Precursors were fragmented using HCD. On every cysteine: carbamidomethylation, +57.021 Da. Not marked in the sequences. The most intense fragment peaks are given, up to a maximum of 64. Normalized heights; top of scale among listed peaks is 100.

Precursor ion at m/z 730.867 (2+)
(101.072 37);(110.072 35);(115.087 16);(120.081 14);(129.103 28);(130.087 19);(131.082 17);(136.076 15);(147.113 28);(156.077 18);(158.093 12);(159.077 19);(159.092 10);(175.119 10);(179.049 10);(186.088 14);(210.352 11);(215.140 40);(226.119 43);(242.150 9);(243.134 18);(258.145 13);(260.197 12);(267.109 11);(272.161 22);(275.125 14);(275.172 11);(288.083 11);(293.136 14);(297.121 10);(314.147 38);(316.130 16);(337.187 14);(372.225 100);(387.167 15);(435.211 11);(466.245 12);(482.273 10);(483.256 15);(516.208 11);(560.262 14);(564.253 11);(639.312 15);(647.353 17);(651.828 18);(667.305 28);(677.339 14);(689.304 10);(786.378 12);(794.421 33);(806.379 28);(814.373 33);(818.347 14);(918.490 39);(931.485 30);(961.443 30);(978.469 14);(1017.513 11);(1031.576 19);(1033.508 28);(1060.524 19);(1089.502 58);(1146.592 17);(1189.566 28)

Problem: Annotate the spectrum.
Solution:
| m/z | ion |
|---|---|
| 147.11 | y1 +K |
| 275.17 | y2 +Q |
| 372.23 | y3 +P |
| 647.35 | y5 +FQ |
| 794.42 | y6 +F |
| 931.49 | y7 +H |
| 466.25 | y7^2 |
| 1060.52 | y8 +E |
| 1189.57 | y9 +E |
| 651.83 | y10^2 +I |
| 159.08 | b2 +SA |
| 272.16 | b3 +I |
| 667.31 | b6 +EEH |
| 814.37 | b7 +F |
| 961.44 | b8 +F |
| 1089.50 | b9 +Q |
| 129.10 | y1-18 |
| 130.09 | y1-17 |
| 258.15 | y2-17 |
| 482.27 | y4-18 |
| 483.26 | y4-17 |
| 131.08 | a2 |
| 639.31 | a6 |
| 786.38 | a7 |
| 215.14 | int. IE-28 |
| 226.12 | int. QP |
| 243.13 | int. IE |
| 267.11 | int. EH |
| 560.26 | int. HFFQ |
| 101.07 | immonium Q |
| 110.07 | immonium H |
| 120.08 | immonium F |

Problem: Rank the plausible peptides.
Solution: SAIEEHFFQPQK
Conf.: firm

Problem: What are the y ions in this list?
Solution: y1, y2, y3, y5, y6, y7, y8, y9 and y10.

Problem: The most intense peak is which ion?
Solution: The annotation at m/z 372.225 is y3, which stands for the last 3 residues (PQK), charge 1+.

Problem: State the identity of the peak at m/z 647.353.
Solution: The signal at m/z 647.353 is annotated y5: the last 5 residues (FQPQK), charge 1+.